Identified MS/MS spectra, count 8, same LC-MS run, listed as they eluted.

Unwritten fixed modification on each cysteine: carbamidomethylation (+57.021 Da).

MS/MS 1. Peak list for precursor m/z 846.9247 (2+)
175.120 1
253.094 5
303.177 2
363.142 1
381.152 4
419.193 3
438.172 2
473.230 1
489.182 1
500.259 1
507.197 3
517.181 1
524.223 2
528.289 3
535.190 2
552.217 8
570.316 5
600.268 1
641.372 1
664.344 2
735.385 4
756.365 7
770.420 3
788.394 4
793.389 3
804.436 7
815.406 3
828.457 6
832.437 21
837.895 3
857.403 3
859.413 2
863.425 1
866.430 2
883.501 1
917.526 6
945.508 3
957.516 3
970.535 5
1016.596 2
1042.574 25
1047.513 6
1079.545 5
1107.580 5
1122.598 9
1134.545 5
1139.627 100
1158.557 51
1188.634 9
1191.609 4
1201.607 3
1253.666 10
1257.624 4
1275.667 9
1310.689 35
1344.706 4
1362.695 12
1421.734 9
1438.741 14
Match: DHQGNPPLPAGLTMSR picked at isotope +2 (confidence 0.99)
PTMs: none | Intensity explained: 58% | Bonds covered: 9 of 15 | Source protein: Eukaryotic translation initiation factor 3 subunit E (BN1205_020770, B6KDN0) | Order not fixed by the main ion series: D1-H2, P7-L8, G11-S15
Peak identities: 1139.627: y11 | 1310.689: y13 | 1042.574: y10 | 832.437: y8 | 1438.741: y14 | 1253.666: y12 | 1122.598: y11-NH3 | 1421.734: y14-NH3 | 552.217: b5 | 570.316: y11^2 | 253.094: b2 | 381.152: b3 | 735.385: y7 | 815.406: y8-NH3 | 535.190: b5-NH3 | 524.223: a5 | 859.413: b8 | 438.172: b4 | 664.344: y6 | 363.142: b3-H2O | 175.120: y1

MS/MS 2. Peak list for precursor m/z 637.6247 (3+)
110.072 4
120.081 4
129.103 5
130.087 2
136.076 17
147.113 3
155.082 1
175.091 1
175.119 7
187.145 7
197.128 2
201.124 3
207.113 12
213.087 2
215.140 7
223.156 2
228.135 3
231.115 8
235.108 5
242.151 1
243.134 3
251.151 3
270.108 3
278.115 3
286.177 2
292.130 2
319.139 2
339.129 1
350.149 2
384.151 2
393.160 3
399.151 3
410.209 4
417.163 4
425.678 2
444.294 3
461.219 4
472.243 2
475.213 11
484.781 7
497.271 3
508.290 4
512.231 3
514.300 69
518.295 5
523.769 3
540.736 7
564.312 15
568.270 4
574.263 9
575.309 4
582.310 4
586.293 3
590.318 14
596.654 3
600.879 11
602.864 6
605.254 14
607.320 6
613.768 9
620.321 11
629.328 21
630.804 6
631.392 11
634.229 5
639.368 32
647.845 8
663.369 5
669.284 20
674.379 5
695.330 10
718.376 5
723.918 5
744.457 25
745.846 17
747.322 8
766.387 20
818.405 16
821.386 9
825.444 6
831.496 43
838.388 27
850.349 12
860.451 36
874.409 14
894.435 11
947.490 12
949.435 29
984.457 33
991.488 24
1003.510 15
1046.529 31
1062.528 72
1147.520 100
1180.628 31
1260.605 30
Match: YAGETEIYW[Dioxidation]HDPIER (confidence 0.90)
PTMs: dioxidation on W9 | Intensity explained: 35% | Bonds covered: 12 of 14 | Source protein: Eukaryotic translation initiation factor 3 subunit B (BN1205_053270, B9PYW7) | Order not fixed by the main ion series: P12-E14
Peak identities: 1147.520: y8 | 514.300: y4 | 984.457: y7 | 1260.605: y9 | 629.328: y5 | 766.387: y6 | 136.076: imm Y | 745.846: y11^2 | 874.409: y14^2 | 207.113: a2 | 695.330: y10^2 | 574.263: y8^2 | 175.119: y1 | 630.804: y9^2 | 634.229: internal YW[Dioxidation]HD | 235.108: b2 | 110.072: imm H | 417.163: internal GETE | 497.271: y4-NH3 | 350.149: internal HDP | 292.130: b3

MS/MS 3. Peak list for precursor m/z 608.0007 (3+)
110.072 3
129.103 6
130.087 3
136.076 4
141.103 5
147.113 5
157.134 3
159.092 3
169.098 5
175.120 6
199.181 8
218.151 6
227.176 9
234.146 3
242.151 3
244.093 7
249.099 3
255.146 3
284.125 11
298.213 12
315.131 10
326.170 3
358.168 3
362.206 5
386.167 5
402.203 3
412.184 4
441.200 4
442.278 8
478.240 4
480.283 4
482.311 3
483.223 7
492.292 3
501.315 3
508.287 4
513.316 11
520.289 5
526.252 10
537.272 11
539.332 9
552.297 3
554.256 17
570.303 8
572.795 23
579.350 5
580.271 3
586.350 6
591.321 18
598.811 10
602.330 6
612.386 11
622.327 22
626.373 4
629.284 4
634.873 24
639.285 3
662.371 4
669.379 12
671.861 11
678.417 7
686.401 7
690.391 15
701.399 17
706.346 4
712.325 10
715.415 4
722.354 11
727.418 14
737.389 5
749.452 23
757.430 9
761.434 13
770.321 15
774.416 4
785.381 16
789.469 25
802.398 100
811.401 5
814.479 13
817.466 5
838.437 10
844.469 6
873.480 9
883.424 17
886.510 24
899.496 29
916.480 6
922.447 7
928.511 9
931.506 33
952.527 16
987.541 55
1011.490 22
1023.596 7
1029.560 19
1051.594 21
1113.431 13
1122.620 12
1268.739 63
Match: PADQAAPALTHAVVYVAK (confidence 0.99)
PTMs: none | Intensity explained: 32% | Bonds covered: 14 of 17 | Order not fixed by the main ion series: P1-A2, L9-T10, Y15-V16
Peak identities: 1268.739: y12 | 634.873: y12^2 | 886.510: y8 | 572.795: b12^2 | 749.452: y7 | 622.327: b13^2 | 554.256: b6 | 761.434: y15-NH3^2 | 722.354: b8 | 671.861: b14^2 | 284.125: b3 | 537.272: b11^2 | 838.437: b17^2 | 315.131: internal ADQ | 678.417: y6 | 483.223: b5 | 218.151: y2 | 129.103: y1-H2O | 602.330: parent-NH3^3 | 586.350: y11^2 | 520.289: internal PALTH | 579.350: y5 | 386.167: internal ADQA | 147.113: y1 | 362.206: internal VVY | 141.103: a2 | 169.098: b2 | 412.184: b4 | 136.076: imm Y | 480.283: y4 | 110.072: imm H | 130.087: y1-NH3

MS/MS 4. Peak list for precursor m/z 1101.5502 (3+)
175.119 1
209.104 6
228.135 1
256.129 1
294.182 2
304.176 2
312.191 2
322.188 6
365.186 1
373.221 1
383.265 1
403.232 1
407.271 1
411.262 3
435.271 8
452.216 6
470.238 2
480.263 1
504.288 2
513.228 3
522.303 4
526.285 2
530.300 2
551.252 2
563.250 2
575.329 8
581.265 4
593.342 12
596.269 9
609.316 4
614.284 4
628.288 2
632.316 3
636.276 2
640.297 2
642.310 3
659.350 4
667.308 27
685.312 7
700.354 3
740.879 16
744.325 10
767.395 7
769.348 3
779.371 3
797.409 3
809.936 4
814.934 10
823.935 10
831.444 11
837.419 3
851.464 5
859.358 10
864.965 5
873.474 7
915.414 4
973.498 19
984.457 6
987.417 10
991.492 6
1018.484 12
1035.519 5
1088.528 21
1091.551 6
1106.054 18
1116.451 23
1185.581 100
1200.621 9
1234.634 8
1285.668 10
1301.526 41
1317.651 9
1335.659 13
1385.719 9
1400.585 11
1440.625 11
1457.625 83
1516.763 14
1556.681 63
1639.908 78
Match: HAIISAPAKDETTPTLVVGVNAEQDYESSMK picked at isotope +1 (confidence 0.99)
PTMs: none | Intensity explained: 46% | Bonds covered: 19 of 30 | Source protein: Glyceraldehyde-3-phosphate dehydrogenase (BN1205_016300, V5BMS8) | Order not fixed by the main ion series: H1-A2, P7-T12, T13-T15, N21-A22, S29-K31
Peak identities: 1457.625: y13 | 1556.681: y14 | 1301.526: y11 | 1116.451: y9 | 1516.763: b15-NH3 | 593.342: b6 | 1400.585: y12 | 859.358: y7 | 823.935: b16^2 | 814.934: b16-H2O^2 | 744.325: y6 | 987.417: y8 | 1234.634: b12 | 575.329: b6-H2O | 435.271: b4 | 767.395: b15^2 | 873.474: b17^2 | 209.104: b2 | 452.216: y4 | 322.188: b3 | 864.965: b17-NH3^2 | 522.303: b5 | 659.350: b13-H2O^2 | 609.316: b12-NH3^2 | 581.265: y5 | 642.310: internal PAKDET | 411.262: internal PTLV | 563.250: y5-H2O | 304.176: b3-H2O | 504.288: b5-H2O | 294.182: internal PTL-H2O | 312.191: internal PTL | 365.186: y3 | 256.129: internal SAP

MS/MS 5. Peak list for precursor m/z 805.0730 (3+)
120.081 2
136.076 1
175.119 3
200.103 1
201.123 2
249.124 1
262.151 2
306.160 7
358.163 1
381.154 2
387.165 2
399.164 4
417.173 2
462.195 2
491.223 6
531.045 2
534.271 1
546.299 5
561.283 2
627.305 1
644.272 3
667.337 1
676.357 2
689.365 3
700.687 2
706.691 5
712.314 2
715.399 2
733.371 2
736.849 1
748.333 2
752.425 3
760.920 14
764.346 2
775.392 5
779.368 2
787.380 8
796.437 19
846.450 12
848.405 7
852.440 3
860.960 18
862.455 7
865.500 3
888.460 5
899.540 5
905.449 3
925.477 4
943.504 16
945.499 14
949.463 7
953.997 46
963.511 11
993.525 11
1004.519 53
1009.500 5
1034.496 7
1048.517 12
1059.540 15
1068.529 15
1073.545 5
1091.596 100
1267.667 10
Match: EFQTGEEAPRPQVPQAILDMR picked at isotope +1 (confidence 0.99)
PTMs: none | Intensity explained: 46% | Bonds covered: 13 of 20 | Source protein: Surp module domain-containing protein (BN1205_005490, A0A125YJ12) | Order not fixed by the main ion series: E1-F2, P9-R10, P11-V13, Q15-I17, L18-D19
Peak identities: 1004.519: y18^2 | 953.997: y17^2 | 796.437: y14^2 | 860.960: y15^2 | 943.504: y8 | 1059.540: y19-H2O^2 | 1068.529: y19^2 | 760.920: y13^2 | 846.450: y7 | 1267.667: y11 | 306.160: y2 | 925.477: y16^2 | 852.440: y15-NH3^2 | 175.119: y1 | 387.165: b3-H2O | 120.081: imm F | 534.271: y4 | 249.124: a2 | 200.103: internal QA

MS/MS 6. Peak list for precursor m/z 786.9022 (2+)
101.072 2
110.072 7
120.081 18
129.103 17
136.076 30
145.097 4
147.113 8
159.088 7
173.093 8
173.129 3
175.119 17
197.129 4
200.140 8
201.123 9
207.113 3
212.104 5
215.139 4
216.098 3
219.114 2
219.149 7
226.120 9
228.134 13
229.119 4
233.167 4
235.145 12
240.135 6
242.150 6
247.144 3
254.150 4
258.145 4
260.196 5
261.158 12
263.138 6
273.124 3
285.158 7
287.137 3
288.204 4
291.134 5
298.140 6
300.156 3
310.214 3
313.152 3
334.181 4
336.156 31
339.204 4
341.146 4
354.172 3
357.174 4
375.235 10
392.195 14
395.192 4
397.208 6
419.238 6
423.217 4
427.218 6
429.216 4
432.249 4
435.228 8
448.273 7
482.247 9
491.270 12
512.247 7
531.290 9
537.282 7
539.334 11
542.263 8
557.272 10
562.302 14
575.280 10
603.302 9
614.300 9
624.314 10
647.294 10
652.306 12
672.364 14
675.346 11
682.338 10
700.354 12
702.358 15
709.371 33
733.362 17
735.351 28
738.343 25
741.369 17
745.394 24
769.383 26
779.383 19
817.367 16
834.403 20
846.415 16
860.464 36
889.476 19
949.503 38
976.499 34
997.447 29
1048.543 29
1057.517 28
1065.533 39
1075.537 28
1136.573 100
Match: TAYVADGALFAVMNK picked at isotope +2 (confidence 0.99)
PTMs: none | Intensity explained: 28% | Bonds covered: 10 of 14 | Source protein: Translation initiation factor eIF2B subunit beta (BN1205_097090, A0A125YQU8) | Order not fixed by the main ion series: T1-A2, D6-L9
Peak identities: 1136.573: y11 | 1065.533: y10 | 709.371: y6 | 336.156: b3 | 136.076: imm Y | 120.081: imm F | 129.103: y1-H2O | 392.195: y3 | 562.302: y5 | 491.270: y4 | 261.158: y2 | 435.228: b4 | 147.113: y1 | 173.093: b2 | 242.150: internal GAL | 145.097: a2

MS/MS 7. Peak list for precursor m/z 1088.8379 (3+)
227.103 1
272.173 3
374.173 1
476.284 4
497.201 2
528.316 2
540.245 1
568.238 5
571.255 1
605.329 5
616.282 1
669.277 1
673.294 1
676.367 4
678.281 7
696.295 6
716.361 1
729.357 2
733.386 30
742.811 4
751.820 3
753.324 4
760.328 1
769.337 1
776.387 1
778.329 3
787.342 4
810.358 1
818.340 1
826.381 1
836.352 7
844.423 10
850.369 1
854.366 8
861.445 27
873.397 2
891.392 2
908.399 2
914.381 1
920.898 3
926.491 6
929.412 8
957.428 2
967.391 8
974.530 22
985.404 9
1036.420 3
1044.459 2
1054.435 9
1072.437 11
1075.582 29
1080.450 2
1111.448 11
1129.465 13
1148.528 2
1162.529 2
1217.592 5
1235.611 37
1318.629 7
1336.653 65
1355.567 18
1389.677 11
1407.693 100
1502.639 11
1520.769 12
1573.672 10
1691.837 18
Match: EETHAQGTMSGPEFAGNIATCTLQGAETVTR (confidence 0.99)
PTMs: only the fixed ones | Intensity explained: 93% | Bonds covered: 22 of 30 | Source protein: SAG-related sequence SRS19B (TGRH88_009860, A0A7J6KEY5) | Order not fixed by the main ion series: E1-H4, P12-E13, G16-N17, T28-R31
Peak identities: 1407.693: y13 | 1336.653: y12 | 1235.611: y11 | 733.386: y7 | 1075.582: y10 | 861.445: y8 | 974.530: y9 | 1691.837: y16 | 1355.567: b13 | 1129.465: b11 | 1520.769: y14 | 1389.677: y13-H2O | 1502.639: b14 | 1111.448: b11-H2O | 1072.437: b10 | 1573.672: b15 | 844.423: y8-NH3 | 985.404: b9 | 1054.435: b10-H2O | 854.366: b8 | 929.412: b18^2 | 967.391: b9-H2O | 1318.629: y12-H2O | 836.352: b8-H2O | 678.281: b13^2 | 696.295: b6 | 605.329: y5 | 1217.592: y11-H2O | 568.238: b5 | 742.811: b14-H2O^2 | 476.284: y4 | 753.324: b7 | 676.367: y6 | 787.342: b15^2 | 920.898: b18-NH3^2 | 751.820: b14^2 | 778.329: b15-H2O^2 | 497.201: b4 | 669.277: b13-H2O^2 | 227.103: internal PE | 374.173: internal PEF | 716.361: y7-NH3 | 540.245: a5

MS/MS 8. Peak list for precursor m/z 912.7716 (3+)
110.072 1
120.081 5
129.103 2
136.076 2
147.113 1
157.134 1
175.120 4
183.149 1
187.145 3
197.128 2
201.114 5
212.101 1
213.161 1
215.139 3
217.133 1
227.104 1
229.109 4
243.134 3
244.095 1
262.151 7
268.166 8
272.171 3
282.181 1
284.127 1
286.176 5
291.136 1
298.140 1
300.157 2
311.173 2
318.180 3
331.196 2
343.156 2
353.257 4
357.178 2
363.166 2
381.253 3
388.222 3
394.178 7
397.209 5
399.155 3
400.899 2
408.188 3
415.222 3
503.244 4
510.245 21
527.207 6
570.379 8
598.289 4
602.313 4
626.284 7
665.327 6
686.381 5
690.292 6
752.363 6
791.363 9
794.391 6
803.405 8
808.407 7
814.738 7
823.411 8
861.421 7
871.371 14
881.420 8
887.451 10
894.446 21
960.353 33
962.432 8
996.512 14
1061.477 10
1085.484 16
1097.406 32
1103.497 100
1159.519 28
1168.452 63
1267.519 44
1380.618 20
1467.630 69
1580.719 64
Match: LATLEPADDQVLSLVAHCYEMDSR picked at isotope +3 (confidence 0.90)
PTMs: only the fixed ones | Intensity explained: 57% | Bonds covered: 10 of 23 | Source protein: TPR domain-containing protein (BN1205_007820, B6KV47) | Order not fixed by the main ion series: L1-T3, L4-E5, P6-V11, S13-L14, C18-D22
Peak identities: 1103.497: y19^2 | 1467.630: y12 | 1580.719: y13 | 1168.452: y9 | 1267.519: y10 | 960.353: y7 | 1097.406: y8 | 268.166: b3-H2O | 262.151: y2 | 527.207: internal PADDQ | 286.176: b3 | 175.120: y1 | 215.139: internal TL | 243.134: internal LE | 187.145: internal TL-CO | 381.253: b4-H2O | 136.076: imm Y | 197.128: internal TL-H2O | 213.161: internal VL | 227.104: internal EP | 298.140: internal EPA | 110.072: imm H | 157.134: a2

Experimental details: Organisms in this study: Homo sapiens and Toxoplasma gondii RH. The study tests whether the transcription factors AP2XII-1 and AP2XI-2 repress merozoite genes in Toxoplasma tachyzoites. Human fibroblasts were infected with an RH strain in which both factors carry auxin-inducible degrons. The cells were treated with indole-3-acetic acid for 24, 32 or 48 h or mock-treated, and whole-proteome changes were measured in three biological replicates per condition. The sample: strain: RH AP2XII-1 mAID / AP2XI-2 mAID; material: infected human foreskin fibroblast cells; genotype: AP2XII-1 and AP2XI-2 conditional double knockdown (auxin-inducible degron); treatment: indole-3-acetic acid (AP2 depletion); time: 48 h; medium: DMEM with 10% fetal bovine serum. Proteins were proteolysed with trypsin. The peptides were measured on Q Exactive HF.